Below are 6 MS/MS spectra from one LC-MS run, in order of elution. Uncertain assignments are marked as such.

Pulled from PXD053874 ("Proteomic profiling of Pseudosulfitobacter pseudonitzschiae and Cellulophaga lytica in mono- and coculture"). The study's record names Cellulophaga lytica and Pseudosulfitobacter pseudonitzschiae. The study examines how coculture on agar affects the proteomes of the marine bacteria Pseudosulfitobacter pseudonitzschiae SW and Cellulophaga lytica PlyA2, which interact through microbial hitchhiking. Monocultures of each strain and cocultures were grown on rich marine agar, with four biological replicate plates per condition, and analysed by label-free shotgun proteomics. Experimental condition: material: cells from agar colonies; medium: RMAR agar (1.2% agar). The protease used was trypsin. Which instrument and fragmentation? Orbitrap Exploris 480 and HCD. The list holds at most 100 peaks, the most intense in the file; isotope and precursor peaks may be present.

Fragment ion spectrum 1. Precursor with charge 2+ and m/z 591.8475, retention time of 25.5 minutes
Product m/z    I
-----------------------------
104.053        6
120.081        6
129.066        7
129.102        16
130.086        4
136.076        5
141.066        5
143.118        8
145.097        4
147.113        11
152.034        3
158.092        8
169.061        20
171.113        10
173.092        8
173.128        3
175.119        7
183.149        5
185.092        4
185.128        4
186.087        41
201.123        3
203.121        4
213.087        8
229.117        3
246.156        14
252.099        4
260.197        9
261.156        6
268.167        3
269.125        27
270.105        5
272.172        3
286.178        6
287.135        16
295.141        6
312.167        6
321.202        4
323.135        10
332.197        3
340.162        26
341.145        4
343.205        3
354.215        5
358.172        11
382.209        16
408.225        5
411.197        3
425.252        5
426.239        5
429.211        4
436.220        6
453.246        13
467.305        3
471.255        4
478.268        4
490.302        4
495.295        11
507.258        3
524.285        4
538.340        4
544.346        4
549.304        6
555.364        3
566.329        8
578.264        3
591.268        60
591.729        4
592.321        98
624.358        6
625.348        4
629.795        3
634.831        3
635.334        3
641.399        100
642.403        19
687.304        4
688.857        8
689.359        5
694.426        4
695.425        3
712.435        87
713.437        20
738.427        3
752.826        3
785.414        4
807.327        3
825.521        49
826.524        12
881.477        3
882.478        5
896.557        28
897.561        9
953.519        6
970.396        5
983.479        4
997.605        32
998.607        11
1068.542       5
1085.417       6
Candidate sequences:
  GQTAIAPGNLIK 99%
Calculated monoisotopic mass: 1181.6768 Da
Share of listed intensity explained: 58%
Interpreted peaks: 147.113 (y1), 260.197 (y2), 544.346 (y5), 641.399 (y6), 321.202 (y6^2+), 712.435 (y7), 825.521 (y8), 896.557 (y9), 997.605 (y10), 186.087 (b2), 287.135 (b3), 358.172 (b4), 471.255 (b5), 129.102 (y1-H2O), 130.086 (y1-NH3), 490.302 (y10-H2O^2+), 169.061 (b2-NH3), 269.125 (b3-H2O), 340.162 (b4-H2O), 341.145 (b4-NH3), 453.246 (b5-H2O), 524.285 (b6-H2O), 158.092 (a2), 145.097 (TA-CO internal), 173.092 (TA internal), 185.128 (AI internal), 268.167 (TAI-H2O internal), 286.178 (TAI internal), 382.209 (PGNL internal), 495.295 (PGNLI internal), 642.403 (y6 iso1), 713.437 (y7 iso1), 826.524 (y8 iso1), 897.561 (y9 iso1), 998.607 (y10 iso1)

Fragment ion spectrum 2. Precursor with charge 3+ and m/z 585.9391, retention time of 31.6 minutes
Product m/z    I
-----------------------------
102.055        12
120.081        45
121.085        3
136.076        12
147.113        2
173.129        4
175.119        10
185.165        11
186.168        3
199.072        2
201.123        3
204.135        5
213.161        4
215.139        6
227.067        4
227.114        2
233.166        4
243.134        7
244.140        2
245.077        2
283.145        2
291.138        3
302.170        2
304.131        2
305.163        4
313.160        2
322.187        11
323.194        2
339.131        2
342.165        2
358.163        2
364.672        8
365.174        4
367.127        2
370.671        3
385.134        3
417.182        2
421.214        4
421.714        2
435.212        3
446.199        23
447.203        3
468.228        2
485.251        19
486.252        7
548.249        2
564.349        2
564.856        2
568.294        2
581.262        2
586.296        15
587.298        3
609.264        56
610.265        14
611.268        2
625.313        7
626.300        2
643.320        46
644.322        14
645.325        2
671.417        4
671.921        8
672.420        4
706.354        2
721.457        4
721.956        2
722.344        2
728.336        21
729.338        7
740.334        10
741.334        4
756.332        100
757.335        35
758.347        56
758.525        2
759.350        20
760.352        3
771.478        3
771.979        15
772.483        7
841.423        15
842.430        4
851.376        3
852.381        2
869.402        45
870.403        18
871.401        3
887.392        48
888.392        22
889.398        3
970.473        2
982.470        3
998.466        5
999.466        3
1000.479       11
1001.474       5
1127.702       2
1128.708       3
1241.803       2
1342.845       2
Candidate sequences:
  SRSDYFLEDGTYFR 99%
Calculated monoisotopic mass: 1754.7900 Da
Share of listed intensity explained: 72%
Interpreted peaks: 175.119 (y1), 322.187 (y2), 485.251 (y3), 643.320 (y5), 758.347 (y6), 887.392 (y7), 1000.479 (y8), 446.199 (b4), 609.264 (b5), 756.332 (b6), 435.212 (b7^2+), 998.466 (b8), 305.163 (y2-NH3), 468.228 (y3-NH3), 568.294 (y4-H2O), 625.313 (y5-H2O), 626.300 (y5-NH3), 740.334 (y6-H2O), 370.671 (y6-H2O^2+), 982.470 (y8-H2O), 227.114 (b2-NH3), 313.160 (b3-H2O), 728.336 (a6), 215.139 (LE-CO internal), 227.067 (ED-H2O internal), 243.134 (LE internal), 244.140 (RS internal), 245.077 (ED internal), 358.163 (LED internal), 102.055 (immonium E), 120.081 (immonium F), 136.076 (immonium Y), 121.085 (immonium F iso1), 447.203 (b4 iso1), 486.252 (y3 iso1), 610.265 (b5 iso1), 611.268 (b5 iso2), 644.322 (y5 iso1), 645.325 (y5 iso2), 729.338 (a6 iso1), 741.334 (y6-H2O iso1), 757.335 (b6 iso1), 759.350 (y6 iso1), 760.352 (y6 iso2), 888.392 (y7 iso1), 889.398 (y7 iso2), 999.466 (b8 iso1), 1001.474 (y8 iso1)

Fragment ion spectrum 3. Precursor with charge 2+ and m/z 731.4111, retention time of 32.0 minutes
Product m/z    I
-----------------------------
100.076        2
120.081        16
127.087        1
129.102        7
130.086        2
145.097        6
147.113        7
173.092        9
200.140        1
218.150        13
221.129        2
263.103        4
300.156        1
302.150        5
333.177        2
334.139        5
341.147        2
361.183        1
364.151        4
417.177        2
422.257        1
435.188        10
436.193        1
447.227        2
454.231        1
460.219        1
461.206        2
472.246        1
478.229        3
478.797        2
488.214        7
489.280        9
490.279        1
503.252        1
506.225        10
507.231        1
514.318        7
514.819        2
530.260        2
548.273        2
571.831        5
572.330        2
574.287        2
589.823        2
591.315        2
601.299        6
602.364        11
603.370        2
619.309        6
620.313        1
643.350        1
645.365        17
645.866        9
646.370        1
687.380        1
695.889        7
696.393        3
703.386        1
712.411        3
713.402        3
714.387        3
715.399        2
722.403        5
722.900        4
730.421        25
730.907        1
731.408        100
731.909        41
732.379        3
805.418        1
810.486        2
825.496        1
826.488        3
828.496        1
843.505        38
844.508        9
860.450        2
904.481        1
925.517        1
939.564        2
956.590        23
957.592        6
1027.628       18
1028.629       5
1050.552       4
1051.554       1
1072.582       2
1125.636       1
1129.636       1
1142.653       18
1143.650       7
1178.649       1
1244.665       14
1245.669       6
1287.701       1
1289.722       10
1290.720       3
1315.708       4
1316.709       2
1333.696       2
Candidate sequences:
  ATFDALLQIRDAK 99%
Calculated monoisotopic mass: 1460.7987 Da
Share of listed intensity explained: 87%
Interpreted peaks: 147.113 (y1), 218.150 (y2), 333.177 (y3), 489.280 (y4), 602.364 (y5), 843.505 (y7), 422.257 (y7^2+), 956.590 (y8), 478.797 (y8^2+), 1027.628 (y9), 514.318 (y9^2+), 1142.653 (y10), 571.831 (y10^2+), 1289.722 (y11), 645.365 (y11^2+), 695.889 (y12^2+), 173.092 (b2), 435.188 (b4), 506.225 (b5), 619.309 (b6), 860.450 (b8), 1129.636 (b10), 1244.665 (b11), 1315.708 (b12), 129.102 (y1-H2O), 130.086 (y1-NH3), 200.140 (y2-H2O), 712.411 (y6-H2O), 825.496 (y7-H2O), 939.564 (y8-NH3), 1125.636 (y10-NH3), 687.380 (y12-NH3^2+), 302.150 (b3-H2O), 417.177 (b4-H2O), 488.214 (b5-H2O), 601.299 (b6-H2O), 714.387 (b7-H2O), 145.097 (a2), 478.229 (a5), 591.315 (a6), 1287.701 (a12), 722.403 (prec-H2O^2+), 731.408 (prec^2+), 263.103 (FD internal), 300.156 (DAL internal), 334.139 (FDA internal), 364.151 (TFD internal), 447.227 (FDAL internal), 120.081 (immonium F), 436.193 (b4 iso1), 490.279 (y4 iso1), 507.231 (b5 iso1), 514.819 (y9^2+ iso1), 572.330 (y10^2+ iso1), 603.370 (y5 iso1), 620.313 (b6 iso1), 645.866 (y11^2+ iso1), 646.370 (y11^2+ iso2), 696.393 (y12^2+ iso1), 722.900 (prec-H2O^2+ iso1), 731.909 (prec^2+ iso1), 844.508 (y7 iso1), 957.592 (y8 iso1), 1028.629 (y9 iso1), 1143.650 (y10 iso1), 1245.669 (b11 iso1), 1290.720 (y11 iso1), 1316.709 (b12 iso1)

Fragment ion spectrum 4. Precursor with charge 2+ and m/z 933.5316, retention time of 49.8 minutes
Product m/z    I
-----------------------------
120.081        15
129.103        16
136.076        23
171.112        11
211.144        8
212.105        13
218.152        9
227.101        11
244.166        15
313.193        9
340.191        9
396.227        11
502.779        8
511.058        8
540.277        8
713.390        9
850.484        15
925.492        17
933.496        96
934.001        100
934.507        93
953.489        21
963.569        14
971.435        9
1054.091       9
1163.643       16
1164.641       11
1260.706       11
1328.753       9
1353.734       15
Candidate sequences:
  IGATAVNYLLHEILNPK 90%
Calculated monoisotopic mass: 1865.0411 Da
Share of listed intensity explained: 19%
Interpreted peaks: 244.166 (y2), 850.484 (y7), 963.569 (y8), 1353.734 (y11), 171.112 (b2), 129.103 (y1-H2O), 396.227 (b5-H2O), 136.076 (immonium Y)

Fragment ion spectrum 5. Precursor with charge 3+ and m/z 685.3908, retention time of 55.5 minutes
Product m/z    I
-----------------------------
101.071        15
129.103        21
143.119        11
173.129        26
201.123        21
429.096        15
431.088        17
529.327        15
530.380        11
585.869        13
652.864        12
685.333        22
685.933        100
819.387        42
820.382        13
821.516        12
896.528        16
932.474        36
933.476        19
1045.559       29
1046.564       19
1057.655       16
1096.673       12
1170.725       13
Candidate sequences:
  GLQSGIGVIAILISNNIDEK 60%
Interpreted peaks: 819.387 (y7), 932.474 (y8), 1045.559 (y9), 896.528 (b10), 129.103 (y1-H2O), 143.119 (a2), 101.071 (immonium Q), 933.476 (y8 iso1), 1046.564 (y9 iso1)

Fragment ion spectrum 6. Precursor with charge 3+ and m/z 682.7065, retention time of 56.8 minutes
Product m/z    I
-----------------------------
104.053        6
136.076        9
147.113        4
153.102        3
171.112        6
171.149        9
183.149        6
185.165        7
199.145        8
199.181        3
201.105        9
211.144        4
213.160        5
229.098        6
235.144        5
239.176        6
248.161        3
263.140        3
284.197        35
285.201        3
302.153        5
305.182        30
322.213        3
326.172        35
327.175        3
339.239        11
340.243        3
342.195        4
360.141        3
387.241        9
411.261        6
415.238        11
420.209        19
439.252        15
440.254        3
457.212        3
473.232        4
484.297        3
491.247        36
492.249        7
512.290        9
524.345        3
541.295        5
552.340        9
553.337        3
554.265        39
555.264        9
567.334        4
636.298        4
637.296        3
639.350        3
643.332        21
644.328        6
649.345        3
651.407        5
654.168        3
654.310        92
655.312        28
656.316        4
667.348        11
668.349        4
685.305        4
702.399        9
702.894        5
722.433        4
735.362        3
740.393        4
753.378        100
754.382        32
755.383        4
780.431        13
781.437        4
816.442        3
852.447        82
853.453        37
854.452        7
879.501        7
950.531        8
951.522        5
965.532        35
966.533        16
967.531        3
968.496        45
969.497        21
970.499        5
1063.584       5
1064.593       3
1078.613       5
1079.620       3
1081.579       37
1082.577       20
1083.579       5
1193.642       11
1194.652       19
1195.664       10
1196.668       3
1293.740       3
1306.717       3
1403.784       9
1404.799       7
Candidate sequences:
  IGLMPMPLDILVVYADGTK 99%
Calculated monoisotopic mass: 2045.0941 Da
Share of listed intensity explained: 84%
Interpreted peaks: 147.113 (y1), 248.161 (y2), 305.182 (y3), 420.209 (y4), 491.247 (y5), 654.310 (y6), 753.378 (y7), 852.447 (y8), 965.532 (y9), 1078.613 (y10), 1193.642 (y11), 1306.717 (y12), 1403.784 (y13), 702.399 (y13^2+), 816.442 (y15^2+), 171.112 (b2), 284.197 (b3), 415.238 (b4), 512.290 (b5), 643.332 (b6), 968.496 (b9), 1081.579 (b10), 1293.740 (b12), 473.232 (y5-H2O), 636.298 (y6-H2O), 735.362 (y7-H2O), 153.102 (b2-H2O), 387.241 (a4), 484.297 (a5), 171.149 (VV-CO internal), 183.149 (PL-CO internal), 185.165 (LV-CO internal), 199.145 (VV internal), 211.144 (PL internal), 213.160 (LV internal), 235.144 (VY-CO internal), 263.140 (VY internal), 302.153 (GLM internal), 326.172 (PLD internal), 360.141 (MPM internal), 457.212 (MPLD internal), 552.340 (PLDIL internal), 554.265 (PMPLD internal), 651.407 (PLDILV internal), 667.348 (PMPLDI internal), 104.053 (immonium M), 136.076 (immonium Y), 285.201 (b3 iso1), 327.175 (PLD internal iso1), 492.249 (y5 iso1), 555.264 (PMPLD internal iso1), 637.296 (y6-H2O iso1), 655.312 (y6 iso1), 656.316 (y6 iso2), 668.349 (PMPLDI internal iso1), 754.382 (y7 iso1), 755.383 (y7 iso2), 853.453 (y8 iso1), 854.452 (y8 iso2), 966.533 (y9 iso1), 967.531 (y9 iso2), 969.497 (b9 iso1), 970.499 (b9 iso2), 1079.620 (y10 iso1), 1082.577 (b10 iso1), 1083.579 (b10 iso2), 1404.799 (y13 iso1)